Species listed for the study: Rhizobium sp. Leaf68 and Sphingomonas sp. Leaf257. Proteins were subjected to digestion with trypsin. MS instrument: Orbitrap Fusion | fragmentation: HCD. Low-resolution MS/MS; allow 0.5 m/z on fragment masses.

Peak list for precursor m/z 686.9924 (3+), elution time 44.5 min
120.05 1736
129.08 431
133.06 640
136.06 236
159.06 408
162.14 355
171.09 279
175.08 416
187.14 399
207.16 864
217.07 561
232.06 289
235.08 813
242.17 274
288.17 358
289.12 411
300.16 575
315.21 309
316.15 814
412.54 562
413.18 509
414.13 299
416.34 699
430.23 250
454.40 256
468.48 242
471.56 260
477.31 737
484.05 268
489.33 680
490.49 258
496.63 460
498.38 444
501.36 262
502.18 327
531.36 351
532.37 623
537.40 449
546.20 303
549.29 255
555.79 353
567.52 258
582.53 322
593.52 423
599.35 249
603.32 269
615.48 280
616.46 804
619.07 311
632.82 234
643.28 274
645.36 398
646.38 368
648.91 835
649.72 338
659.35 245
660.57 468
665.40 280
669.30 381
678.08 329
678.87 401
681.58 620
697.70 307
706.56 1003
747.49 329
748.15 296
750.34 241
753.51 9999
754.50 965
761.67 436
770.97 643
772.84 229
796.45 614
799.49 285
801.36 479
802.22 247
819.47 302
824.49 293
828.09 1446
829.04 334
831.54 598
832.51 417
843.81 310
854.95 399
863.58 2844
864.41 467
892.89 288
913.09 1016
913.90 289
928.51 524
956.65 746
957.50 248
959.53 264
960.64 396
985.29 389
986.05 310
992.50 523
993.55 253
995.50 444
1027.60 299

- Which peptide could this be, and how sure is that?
  #1 FSVANEDWDAQHQDLRK, 99%

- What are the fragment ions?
  120.05 F immonium
159.06 W immonium
207.16 a2
235.08 b2
316.15 b3-H2O
416.34 y3
531.36 y4
648.91 y10++
659.35 y5
706.56 y11++
796.45 y6
828.09 y13++
863.58 y14++
913.09 y15++
995.50 y8

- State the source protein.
  M20/M25/M40 family metallo-hydrolase (HKX05_01135, A0A7Y7UT78, Sphingomonas sanguinis), residues 285 to 301; the same sequence is also encoded elsewhere (other genes: 3).

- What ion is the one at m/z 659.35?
  Peak at m/z 659.35, assigned y5: the last 5 residues (QDLRK), charge 1+.

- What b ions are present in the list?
  b2.